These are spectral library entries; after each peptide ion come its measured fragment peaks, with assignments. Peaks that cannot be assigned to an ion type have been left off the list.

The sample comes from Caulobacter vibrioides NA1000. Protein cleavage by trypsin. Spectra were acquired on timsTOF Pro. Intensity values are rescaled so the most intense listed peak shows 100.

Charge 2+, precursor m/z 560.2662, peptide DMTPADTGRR
219.078 2 a(2)
247.071 3 b(2)
284.122 1 int PAD
314.190 1 y(2)-17
348.125 2 b(3)
378.198 2 y(7)-17(2+)
472.261 4 y(4)-17
489.293 3 y(4)
502.749 10 y(9)(2+)
551.750 5 precursor-17(2+)
598.294 1 int PADTGR
604.315 2 y(5)
658.323 1 y(6)-17
754.386 6 y(7)-18
772.406 21 y(7)
873.454 4 y(8)
1119.518 100 precursor
Confidence: 99%